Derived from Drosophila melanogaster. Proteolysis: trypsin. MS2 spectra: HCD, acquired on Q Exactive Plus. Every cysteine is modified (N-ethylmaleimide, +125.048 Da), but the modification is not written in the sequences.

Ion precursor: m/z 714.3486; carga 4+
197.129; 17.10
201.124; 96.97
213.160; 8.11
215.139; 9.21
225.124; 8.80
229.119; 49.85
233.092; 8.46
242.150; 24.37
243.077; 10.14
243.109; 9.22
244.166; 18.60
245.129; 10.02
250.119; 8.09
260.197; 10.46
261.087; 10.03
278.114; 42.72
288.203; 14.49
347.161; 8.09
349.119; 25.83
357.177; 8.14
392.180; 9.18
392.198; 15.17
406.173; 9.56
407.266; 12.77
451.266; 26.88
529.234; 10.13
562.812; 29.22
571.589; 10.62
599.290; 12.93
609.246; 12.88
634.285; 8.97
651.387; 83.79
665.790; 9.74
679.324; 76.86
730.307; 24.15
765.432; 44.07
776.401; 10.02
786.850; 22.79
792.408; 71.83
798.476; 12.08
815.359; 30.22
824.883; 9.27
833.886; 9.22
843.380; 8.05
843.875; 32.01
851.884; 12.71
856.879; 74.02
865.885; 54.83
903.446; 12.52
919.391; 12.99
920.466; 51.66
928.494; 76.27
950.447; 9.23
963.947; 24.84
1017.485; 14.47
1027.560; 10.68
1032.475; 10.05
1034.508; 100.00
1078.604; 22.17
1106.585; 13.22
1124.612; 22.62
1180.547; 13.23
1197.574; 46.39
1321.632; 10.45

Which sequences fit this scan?
LQDCPGHM[+15.9949]GHIELGTPVYNPFFIK
Confidence in the match: 0.99

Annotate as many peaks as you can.
m/z 651.39: y5
m/z 928.49: y7
m/z 856.88: b15-H2O++
m/z 865.89: b15++
m/z 765.43: y6
m/z 815.36: b14++
m/z 562.81: y9++
m/z 963.95: b17++
m/z 242.15: b2
m/z 730.31: b12++
m/z 786.85: b13++
m/z 1124.61: y9
m/z 392.20: internal-PFF
m/z 609.25: b10++
m/z 407.27: y3
m/z 1027.56: y8
m/z 260.20: y2
m/z 665.79: b11++
m/z 225.12: b2-NH3
m/z 357.18: b3

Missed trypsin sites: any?
None present.

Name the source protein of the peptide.
DNA-directed RNA polymerase I subunit RPA1 (RpI1, P91875), residues 72 to 95.

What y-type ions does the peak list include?
y2, y3, y5, y6, y7, y8 and y9.

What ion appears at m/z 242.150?
Identity of m/z 242.150: b2 - the first 2 residues (LQ), charge 1+.